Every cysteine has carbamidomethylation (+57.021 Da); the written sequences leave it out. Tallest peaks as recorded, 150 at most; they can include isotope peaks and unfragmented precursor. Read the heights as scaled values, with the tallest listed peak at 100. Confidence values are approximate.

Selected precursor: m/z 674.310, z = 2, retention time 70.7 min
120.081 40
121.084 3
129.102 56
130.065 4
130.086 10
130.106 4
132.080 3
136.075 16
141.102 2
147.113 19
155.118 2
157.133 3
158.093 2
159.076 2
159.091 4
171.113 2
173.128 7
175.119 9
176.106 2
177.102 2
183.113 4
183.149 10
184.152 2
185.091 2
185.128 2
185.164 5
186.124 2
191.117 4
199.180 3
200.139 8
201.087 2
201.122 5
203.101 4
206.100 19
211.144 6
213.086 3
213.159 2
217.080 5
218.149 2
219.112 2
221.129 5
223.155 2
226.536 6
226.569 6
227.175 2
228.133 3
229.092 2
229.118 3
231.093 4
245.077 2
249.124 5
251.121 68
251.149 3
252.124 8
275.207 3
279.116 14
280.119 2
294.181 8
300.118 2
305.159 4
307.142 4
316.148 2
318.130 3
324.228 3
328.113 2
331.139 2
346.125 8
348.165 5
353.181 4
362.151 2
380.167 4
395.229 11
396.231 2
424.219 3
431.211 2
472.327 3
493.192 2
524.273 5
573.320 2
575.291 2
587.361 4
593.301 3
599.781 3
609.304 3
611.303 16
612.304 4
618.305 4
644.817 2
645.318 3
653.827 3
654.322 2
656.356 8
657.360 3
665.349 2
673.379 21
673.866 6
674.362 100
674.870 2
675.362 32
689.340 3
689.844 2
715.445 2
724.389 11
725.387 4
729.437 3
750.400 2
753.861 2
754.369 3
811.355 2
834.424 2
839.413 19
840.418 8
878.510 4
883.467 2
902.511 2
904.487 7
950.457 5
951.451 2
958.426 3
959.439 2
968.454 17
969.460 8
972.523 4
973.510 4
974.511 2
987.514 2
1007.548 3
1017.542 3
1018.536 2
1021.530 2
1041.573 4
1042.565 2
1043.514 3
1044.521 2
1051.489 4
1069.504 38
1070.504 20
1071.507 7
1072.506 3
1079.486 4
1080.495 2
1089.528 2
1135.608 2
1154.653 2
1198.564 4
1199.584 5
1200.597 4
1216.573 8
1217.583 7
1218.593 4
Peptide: MFTEDISETFK
Match confidence: 0.99
PTMs: none; Elemental formula: C60H90N12O21S; Theoretical neutral mass: 1346.6064 Da; Explained intensity: 50%; Cleavages seen: 10 of 10; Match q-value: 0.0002; Protein match: Lipoprotein (Ferpe_2038, H9UEZ2); Location: 195-205; Taxon: Fervidobacterium pennivorans; Neutral mass: 1346.605 Da
Peak assignments:
ion	m/z
imm(F)	120.081
imm(F) M+1	121.084
y1-H2O	129.102
y1-NH3	130.086
y1-H2O M+1	130.106
y1	147.113
int. IS-CO	173.128
int. IS-H2O	183.113
int. IS	201.122
int. SE	217.080
int. FT-CO	221.129
int. DI	229.118
int. ED	245.077
int. FT	249.124
a2	251.121
a2 M+1	252.124
b2	279.116
b2 M+1	280.119
y2	294.181
int. SET-H2O	300.118
int. DIS	316.148
int. SET	318.130
int. TED-H2O	328.113
int. TED	346.125
b3-H2O	362.151
b3	380.167
y3	395.229
y3 M+1	396.231
int. ISET	431.211
int. FTED	493.192
y4	524.273
y10-H2O²⁺	599.781
y5	611.303
y5 M+1	612.304
y6	724.389
y6 M+1	725.387
y7	839.413
y7 M+1	840.418
y8	968.454
y8 M+1	969.460
y9-H2O	1051.489
y9	1069.504
y9 M+1	1070.504
y9 M+2	1071.507
y9 M+3	1072.506
y10-H2O	1198.564
y10	1216.573
y10 M+1	1217.583
y10 M+2	1218.593

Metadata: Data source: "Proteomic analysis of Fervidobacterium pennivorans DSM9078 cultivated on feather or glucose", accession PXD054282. Sample species: Fervidobacterium pennivorans DSM 9078. Proteolytic enzyme: trypsin. Measured on Orbitrap Exploris 480.